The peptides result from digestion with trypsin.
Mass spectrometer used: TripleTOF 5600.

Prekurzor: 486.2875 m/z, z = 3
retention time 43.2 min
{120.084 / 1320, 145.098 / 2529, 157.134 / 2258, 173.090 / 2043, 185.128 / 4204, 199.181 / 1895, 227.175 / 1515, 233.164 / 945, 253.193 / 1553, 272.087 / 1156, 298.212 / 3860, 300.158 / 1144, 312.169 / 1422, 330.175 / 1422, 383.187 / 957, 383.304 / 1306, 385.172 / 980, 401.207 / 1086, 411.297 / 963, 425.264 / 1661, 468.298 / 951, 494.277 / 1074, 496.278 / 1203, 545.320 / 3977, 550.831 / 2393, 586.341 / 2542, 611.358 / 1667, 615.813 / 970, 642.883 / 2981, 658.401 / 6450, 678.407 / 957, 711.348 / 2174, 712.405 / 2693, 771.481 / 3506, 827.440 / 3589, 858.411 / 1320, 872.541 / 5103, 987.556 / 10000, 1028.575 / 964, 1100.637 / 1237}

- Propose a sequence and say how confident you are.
  #1 TAIAIDTIINQKR (prob. 0.99)

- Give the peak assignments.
  145.10: a2+
157.13: internal-AI-CO
173.09: b2+
185.13: internal-AI
199.18: internal-II-CO
227.18: internal-II
298.21: internal-IAI
494.28: y8++
545.32: y4+
550.83: y9++
586.34: y10++
642.88: y11++
658.40: y5+
678.41: y12++
771.48: y6+
872.54: y7+
987.56: y8+
1100.64: y9+